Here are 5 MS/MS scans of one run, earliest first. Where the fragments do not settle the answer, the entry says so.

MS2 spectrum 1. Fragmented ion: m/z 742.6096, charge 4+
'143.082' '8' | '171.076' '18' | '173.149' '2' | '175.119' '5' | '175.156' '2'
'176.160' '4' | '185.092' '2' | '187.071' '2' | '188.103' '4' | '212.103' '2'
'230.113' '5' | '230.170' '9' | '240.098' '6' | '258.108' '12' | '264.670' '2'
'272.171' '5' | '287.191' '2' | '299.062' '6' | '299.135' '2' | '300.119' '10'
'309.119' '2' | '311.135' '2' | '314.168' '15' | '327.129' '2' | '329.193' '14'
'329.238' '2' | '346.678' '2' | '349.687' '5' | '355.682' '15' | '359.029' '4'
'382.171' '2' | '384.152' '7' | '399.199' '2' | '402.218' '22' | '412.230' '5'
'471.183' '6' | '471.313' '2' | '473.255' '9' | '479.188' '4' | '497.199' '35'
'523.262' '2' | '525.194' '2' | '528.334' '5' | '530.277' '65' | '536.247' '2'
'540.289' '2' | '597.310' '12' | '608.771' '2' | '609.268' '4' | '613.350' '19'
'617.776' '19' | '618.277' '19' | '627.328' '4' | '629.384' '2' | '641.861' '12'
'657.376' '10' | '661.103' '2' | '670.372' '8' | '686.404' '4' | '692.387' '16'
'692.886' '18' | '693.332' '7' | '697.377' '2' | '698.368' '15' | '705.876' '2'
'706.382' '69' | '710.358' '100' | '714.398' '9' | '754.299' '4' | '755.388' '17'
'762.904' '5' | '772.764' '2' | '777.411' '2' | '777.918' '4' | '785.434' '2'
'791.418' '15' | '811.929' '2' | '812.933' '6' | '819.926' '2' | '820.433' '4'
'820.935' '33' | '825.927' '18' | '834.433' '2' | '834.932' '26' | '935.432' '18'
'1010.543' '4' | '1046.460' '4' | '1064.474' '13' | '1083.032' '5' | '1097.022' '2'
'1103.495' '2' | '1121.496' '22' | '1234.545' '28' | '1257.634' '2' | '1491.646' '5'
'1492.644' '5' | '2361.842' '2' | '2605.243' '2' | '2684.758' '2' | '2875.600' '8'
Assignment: [TMT6plex]-GDAGPAGP[Oxidation]K[TMT6plex]GEP[Oxidation]GSP[Oxidation]GENGAP[Oxidation]GQMGPR (tentative); [TMT6plex]-GDAGPAGP[Oxidation]K[TMT6plex]GEP[Oxidation]GSP[Oxidation]GENGAPGQM[Oxidation]GPR (speculative); [TMT6plex]-GDAGPAGP[Oxidation]K[TMT6plex]GEP[Oxidation]GSPGENGAP[Oxidation]GQM[Oxidation]GPR (speculative)
Fragment annotation, assuming the first:
y1 175.119
tag ion 230.170
internal P[Oxidation]GS-H2O 240.098
internal P[Oxidation]GS 258.108
y2 272.171
b1 287.191
internal P[Oxidation]GQ 299.135
internal GEP[Oxidation] 300.119
y3 329.193
b2 402.218
internal P[Oxidation]GENG 471.183
b3 473.255
internal GP[Oxidation]K[TMT6plex] 528.334
b4 530.277
b9++ 613.350
b5 627.328
b10++ 641.861
internal P[Oxidation]K[TMT6plex]GE 657.376
a6 670.372
b11-H2O++ 697.377
b6 698.368
b11++ 706.382
b7 755.388
b12++ 762.904
b13++ 791.418
b14-H2O++ 825.927
b14++ 834.932
b20-NH3++ 1097.022

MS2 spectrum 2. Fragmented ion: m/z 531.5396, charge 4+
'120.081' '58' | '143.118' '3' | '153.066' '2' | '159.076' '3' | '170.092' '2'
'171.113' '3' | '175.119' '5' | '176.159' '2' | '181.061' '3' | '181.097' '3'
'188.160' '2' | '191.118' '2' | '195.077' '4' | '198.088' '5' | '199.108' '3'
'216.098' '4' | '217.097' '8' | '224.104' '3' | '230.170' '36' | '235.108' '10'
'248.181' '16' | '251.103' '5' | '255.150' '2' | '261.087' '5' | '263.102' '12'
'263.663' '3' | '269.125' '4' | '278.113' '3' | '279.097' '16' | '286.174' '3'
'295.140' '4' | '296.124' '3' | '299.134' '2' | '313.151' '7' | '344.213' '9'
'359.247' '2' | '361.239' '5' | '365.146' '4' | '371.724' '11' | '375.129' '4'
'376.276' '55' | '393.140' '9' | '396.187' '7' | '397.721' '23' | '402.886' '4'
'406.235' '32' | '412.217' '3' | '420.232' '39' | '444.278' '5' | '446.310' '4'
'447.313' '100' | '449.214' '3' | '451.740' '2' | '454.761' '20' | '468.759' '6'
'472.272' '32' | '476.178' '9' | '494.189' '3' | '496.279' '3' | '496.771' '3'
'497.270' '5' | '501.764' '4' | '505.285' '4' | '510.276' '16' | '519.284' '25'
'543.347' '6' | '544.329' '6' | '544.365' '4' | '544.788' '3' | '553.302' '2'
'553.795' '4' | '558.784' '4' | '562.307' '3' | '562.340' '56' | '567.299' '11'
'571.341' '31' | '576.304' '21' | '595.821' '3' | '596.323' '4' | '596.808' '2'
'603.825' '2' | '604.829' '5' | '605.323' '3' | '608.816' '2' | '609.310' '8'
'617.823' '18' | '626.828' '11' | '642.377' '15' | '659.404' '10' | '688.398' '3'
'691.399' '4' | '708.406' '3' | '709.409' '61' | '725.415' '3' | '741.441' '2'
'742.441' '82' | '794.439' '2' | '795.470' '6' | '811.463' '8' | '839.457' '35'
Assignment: [TMT6plex]-NQVAMNPTNTIFDAK[TMT6plex] at M+1 (good)
Modified residues: a TMT 6/10/11-plex tag on the N-terminus and a TMT 6/10/11-plex tag on K15 | Explained intensity: 43% | Organism: Homo sapiens
Fragment annotation:
imm F 120.081
tag ion 230.170
internal NPT-H2O 295.140
internal NPT 313.151
b1 344.213
y1-NH3 359.247
y1 376.276
a2 444.278
y2 447.313
b2 472.272
a3 543.347
y3-H2O 544.329
y3 562.340
b3 571.341
b4 642.377
y4-H2O 691.399
y4 709.409

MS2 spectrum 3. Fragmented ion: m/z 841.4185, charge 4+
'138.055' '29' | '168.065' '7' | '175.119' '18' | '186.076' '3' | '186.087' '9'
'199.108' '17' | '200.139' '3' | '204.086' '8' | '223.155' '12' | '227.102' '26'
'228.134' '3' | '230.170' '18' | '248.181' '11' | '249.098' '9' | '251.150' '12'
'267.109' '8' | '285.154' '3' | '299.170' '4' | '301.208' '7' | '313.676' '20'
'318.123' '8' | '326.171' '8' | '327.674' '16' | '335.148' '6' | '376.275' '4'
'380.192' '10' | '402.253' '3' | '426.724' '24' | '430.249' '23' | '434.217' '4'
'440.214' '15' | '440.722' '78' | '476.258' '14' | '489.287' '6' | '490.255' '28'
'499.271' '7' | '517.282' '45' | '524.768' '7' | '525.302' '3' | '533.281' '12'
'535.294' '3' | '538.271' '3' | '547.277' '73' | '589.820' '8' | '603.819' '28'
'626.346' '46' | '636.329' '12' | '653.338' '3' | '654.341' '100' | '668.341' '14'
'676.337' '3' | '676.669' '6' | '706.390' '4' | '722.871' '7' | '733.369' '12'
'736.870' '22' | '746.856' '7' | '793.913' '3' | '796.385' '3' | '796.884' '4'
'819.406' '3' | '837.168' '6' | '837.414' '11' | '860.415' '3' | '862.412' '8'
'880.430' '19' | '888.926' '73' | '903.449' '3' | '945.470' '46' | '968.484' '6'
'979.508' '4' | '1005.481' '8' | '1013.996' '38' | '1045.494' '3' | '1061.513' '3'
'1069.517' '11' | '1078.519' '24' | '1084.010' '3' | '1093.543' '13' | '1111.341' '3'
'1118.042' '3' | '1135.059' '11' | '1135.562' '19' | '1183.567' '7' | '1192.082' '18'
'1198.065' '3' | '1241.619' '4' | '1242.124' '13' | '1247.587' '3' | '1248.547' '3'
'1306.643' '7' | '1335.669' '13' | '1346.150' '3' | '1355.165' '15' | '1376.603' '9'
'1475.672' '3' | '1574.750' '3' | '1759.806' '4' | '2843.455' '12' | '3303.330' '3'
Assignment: [TMT6plex]-AESHPEVNIEHLGQVVQC[Carbamidomethyl]SREEGLVC[Carbamidomethyl]R at M+1 (firm)
Modified residues: a TMT 6/10/11-plex tag on the N-terminus, carbamidomethylation on C18 and carbamidomethylation on C26 | Explained intensity: 82% | Organism: Homo sapiens
Fragment annotation:
y1 175.119
internal GQ 186.087
internal PE-CO 199.108
internal NI-CO 200.139
internal HL-CO 223.155
internal PE 227.102
internal NI 228.134
tag ion 230.170
internal EH-H2O 249.098
internal HL 251.150
internal EH 267.109
internal GQV 285.154
internal LGQ 299.170
b1 301.208
y2-NH3 318.123
internal PEV 326.171
b4++ 327.674
y2 335.148
internal IEH 380.192
a2 402.253
b2 430.249
y3 434.217
internal PEVN 440.214
b6++ 440.722
a3 489.287
b7++ 490.255
b3-H2O 499.271
b3 517.282
b8-H2O++ 538.271
b8++ 547.277
b9++ 603.819
a4 626.346
b4-H2O 636.329
b4 654.341
b10++ 668.341
y17+++ 676.337
y17+++ iso1 676.669
y6 733.369
b11++ 736.870
y12++ 746.856
y13++ 796.385
y13++ iso1 796.884
y14++ 860.415
y7 862.412
b6 880.430
y15++ 888.926
y23+++ 903.449
y16++ 945.470
b7 979.508
y17-NH3++ 1005.481
y17++ 1013.996
y18-H2O++ 1069.517
y18++ 1078.519
b8 1093.543
y19++ 1135.059
y19++ iso1 1135.562
y20-NH3++ 1183.567
y20++ 1192.082
y21++ 1241.619
b20-NH3++ 1242.124
y10-NH3 1248.547
b21-NH3++ 1306.643
b10 1335.669
y23-NH3++ 1346.150
y11-NH3 1376.603
y12-NH3 1475.672
y13-NH3 1574.750
y15-NH3 1759.806

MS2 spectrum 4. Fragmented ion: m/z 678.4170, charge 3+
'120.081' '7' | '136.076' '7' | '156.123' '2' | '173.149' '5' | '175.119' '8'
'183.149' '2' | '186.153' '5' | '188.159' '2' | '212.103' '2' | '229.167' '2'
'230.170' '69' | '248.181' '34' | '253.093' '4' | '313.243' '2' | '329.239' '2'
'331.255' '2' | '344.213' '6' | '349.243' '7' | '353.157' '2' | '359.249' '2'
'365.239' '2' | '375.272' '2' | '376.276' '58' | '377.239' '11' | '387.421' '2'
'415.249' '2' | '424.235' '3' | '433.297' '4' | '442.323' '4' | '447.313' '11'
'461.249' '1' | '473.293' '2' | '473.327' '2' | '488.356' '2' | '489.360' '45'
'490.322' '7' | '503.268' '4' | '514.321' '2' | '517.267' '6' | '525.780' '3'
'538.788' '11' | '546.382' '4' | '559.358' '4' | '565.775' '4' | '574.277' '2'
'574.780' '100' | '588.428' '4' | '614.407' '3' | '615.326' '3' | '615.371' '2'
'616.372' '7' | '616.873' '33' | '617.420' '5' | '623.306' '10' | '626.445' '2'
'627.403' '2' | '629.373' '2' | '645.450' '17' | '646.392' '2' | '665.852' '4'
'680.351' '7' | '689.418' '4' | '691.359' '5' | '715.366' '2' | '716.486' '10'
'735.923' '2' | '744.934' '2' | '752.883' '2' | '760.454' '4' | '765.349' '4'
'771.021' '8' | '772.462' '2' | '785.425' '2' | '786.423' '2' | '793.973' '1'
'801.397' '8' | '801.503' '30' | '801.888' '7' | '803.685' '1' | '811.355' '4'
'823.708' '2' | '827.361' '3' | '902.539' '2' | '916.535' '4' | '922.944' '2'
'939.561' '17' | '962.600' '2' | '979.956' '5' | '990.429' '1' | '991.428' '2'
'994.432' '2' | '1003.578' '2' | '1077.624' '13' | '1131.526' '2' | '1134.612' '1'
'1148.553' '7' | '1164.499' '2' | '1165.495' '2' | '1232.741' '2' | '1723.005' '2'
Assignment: [TMT6plex]-FLQAAK[TMT6plex]DPSAVAK[TMT6plex] (firm)
Modified residues: a TMT 6/10/11-plex tag on the N-terminus, a TMT 6/10/11-plex tag on K6 and a TMT 6/10/11-plex tag on K13 | Explained intensity: 37% | Organism: Homo sapiens
Fragment annotation:
imm F 120.081
tag ion 230.170
y5-NH3++ 344.213
a1 349.243
y1-NH3 359.249
y1 376.276
b1 377.239
y2 447.313
b2 490.322
y3 546.382
b6++ 559.358
b7++ 616.873
y4 617.420
b4 689.418
b10-NH3++ 735.923
b5 760.454
y11++ 772.462
b11++ 793.973
y6 801.503
y7 916.535
b7 1232.741

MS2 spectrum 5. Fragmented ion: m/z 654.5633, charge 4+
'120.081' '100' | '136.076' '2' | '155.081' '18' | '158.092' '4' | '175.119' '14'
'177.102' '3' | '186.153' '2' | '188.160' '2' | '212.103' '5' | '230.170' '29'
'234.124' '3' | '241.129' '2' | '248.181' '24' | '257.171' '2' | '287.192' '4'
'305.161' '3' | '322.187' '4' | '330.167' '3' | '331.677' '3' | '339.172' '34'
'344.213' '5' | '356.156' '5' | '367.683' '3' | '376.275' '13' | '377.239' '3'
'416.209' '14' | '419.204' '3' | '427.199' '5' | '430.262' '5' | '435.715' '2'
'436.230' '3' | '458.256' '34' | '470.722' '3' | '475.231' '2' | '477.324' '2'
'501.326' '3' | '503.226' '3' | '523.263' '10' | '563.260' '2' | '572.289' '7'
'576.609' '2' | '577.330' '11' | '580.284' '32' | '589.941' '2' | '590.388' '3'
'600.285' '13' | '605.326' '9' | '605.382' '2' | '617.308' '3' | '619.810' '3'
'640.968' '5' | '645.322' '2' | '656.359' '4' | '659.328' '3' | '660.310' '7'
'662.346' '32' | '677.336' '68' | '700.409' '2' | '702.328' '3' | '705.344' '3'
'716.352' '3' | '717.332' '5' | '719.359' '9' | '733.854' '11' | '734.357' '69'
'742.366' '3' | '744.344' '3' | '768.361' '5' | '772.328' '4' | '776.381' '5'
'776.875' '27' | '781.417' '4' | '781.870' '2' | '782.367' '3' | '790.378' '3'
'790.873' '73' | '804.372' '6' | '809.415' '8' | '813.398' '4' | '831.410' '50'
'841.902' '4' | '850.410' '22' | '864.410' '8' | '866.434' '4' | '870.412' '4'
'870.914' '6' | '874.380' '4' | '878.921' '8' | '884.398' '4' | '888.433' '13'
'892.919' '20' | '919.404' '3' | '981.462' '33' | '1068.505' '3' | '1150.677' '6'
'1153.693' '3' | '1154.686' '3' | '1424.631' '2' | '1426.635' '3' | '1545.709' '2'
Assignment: [TMT6plex]-GGNFGFGDSR[Methyl]GGGGNFGPGPGSNFR (good)
Modified residues: a TMT 6/10/11-plex tag on the N-terminus and methylation on R10 | Explained intensity: 75% | Organism: Homo sapiens
Fragment annotation:
imm F 120.081
internal GP 155.081
y1-NH3 158.092
y1 175.119
internal GPG 212.103
tag ion 230.170
b1 287.192
y2-NH3 305.161
y2 322.187
y6-H2O++ 330.167
y6++ 339.172
b2 344.213
internal PGSN 356.156
y7++ 367.683
y8++ 416.209
y3-NH3 419.204
a3 430.262
y9-H2O++ 435.715
y3 436.230
b3 458.256
internal PGSNF 503.226
y4 523.263
y5-NH3 563.260
a4 577.330
y5 580.284
b4 605.326
b10++ 619.810
b5-NH3 645.322
y6-H2O 659.328
y6-NH3 660.310
b5 662.346
y6 677.336
b13++ 705.344
y7-H2O 716.352
y7-NH3 717.332
b14++ 733.854
y7 734.357
a6 781.417
b15-H2O++ 781.870
b15-NH3++ 782.367
b15++ 790.873
b6 809.415
y8-H2O 813.398
y8 831.410
b16++ 864.410
b7 866.434
b17-NH3++ 884.398
y9 888.433
b17++ 892.919
b8 981.462

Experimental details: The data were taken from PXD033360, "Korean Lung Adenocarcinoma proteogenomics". The sample is from Homo sapiens. Recorded for this sample: material: lung tissue; clinical group: never-smoker lung adenocarcinoma without EGFR or ALK alteration; extract: tryptic peptides, high-pH reversed-phase fraction, global proteome; fraction: 1. Proteolysis: trypsin. Acquisition: HCD on Q Exactive.